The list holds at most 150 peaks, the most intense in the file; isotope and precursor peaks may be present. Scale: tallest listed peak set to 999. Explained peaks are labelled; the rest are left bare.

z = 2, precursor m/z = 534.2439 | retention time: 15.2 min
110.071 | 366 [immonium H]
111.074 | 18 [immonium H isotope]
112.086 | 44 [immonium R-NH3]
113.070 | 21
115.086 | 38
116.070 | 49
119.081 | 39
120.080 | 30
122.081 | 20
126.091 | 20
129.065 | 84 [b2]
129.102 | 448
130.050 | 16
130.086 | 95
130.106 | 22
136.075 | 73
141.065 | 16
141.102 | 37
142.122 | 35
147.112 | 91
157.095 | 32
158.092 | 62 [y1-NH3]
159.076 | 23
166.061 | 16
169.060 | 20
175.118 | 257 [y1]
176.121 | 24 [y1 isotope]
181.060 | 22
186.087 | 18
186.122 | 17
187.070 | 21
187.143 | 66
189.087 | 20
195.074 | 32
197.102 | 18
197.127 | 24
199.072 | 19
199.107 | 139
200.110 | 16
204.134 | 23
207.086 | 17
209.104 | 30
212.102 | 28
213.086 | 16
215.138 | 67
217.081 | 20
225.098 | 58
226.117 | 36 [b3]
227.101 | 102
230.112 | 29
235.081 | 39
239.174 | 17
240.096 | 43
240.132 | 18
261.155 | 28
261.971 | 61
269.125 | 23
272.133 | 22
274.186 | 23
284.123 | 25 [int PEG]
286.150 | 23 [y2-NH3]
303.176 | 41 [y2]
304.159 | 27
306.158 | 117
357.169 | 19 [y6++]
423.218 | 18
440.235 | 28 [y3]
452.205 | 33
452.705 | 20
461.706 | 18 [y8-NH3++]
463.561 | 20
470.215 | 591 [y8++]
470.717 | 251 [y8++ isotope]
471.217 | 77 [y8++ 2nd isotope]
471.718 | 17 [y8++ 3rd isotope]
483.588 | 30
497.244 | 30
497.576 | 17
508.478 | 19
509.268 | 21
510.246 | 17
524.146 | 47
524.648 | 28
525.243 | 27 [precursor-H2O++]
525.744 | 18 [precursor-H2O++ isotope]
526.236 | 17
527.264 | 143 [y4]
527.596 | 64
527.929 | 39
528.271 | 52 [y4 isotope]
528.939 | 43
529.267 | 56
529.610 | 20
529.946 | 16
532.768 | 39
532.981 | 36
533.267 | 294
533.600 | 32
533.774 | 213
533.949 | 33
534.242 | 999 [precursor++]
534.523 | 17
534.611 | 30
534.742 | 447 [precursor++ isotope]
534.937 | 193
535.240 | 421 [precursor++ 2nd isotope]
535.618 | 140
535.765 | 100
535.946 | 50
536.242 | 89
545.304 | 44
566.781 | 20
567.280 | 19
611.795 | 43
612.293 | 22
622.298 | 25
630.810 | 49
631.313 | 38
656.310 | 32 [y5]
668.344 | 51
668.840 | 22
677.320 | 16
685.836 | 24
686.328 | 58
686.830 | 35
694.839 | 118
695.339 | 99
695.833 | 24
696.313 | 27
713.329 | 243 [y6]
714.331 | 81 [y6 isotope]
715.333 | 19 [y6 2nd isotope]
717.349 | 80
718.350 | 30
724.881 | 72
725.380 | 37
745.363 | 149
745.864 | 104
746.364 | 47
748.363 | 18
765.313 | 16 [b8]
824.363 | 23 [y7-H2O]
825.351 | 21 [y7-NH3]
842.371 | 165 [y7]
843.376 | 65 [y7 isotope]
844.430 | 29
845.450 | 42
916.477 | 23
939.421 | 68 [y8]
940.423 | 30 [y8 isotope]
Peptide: GAPEGESHQR - high
Modified residues: none; Formula: C42H66N16O17; Explained intensity: 47%; Cleavages seen: 8 of 9; Termini: one end was not made by the enzyme

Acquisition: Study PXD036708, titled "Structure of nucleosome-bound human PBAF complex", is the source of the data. The sample was prepared from Homo sapiens. Conditions of this sample: strain: Expi293F; material: purified recombinant PBAF complex bound to acetylated nucleosome; treatment: DSS cross-linking with ADP-BeF3. Protease used: trypsin. Fragmentation by HCD; spectra measured on Q Exactive.